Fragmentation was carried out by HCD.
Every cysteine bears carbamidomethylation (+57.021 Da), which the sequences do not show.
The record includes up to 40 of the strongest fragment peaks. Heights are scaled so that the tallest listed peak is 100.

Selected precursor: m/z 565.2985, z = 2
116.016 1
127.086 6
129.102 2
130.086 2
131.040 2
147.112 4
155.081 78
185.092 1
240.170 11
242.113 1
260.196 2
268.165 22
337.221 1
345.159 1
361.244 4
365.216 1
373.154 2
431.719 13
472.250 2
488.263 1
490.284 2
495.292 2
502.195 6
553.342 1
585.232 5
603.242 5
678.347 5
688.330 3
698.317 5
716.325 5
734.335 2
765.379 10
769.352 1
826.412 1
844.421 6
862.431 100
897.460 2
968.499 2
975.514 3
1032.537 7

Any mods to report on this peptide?
No.

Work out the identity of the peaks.
147.112 -> y1 +K | 260.196 -> y2 +L | 361.244 -> y3 +T | 490.284 -> y4 +E | 678.347 -> y6 +GM | 765.379 -> y7 +S | 862.431 -> y8 +P | 431.719 -> y8 2+ | 975.514 -> y9 +I | 488.263 -> y9 2+ | 1032.537 -> y10 +G | 155.081 -> b2 +PG | 268.165 -> b3 +I | 365.216 -> b4 +P | 769.352 -> b8 | 129.102 -> y1-H2O | 130.086 -> y1-NH3 | 844.421 -> y8-H2O | 127.086 -> a2 | 240.170 -> a3 | 337.221 -> a4 | 185.092 -> PS internal | 242.113 -> PSG internal | 373.154 -> PSGM internal | 502.195 -> PSGME internal | 603.242 -> PSGMET internal

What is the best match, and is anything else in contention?
PGIPSGMETLK
Probability: 99%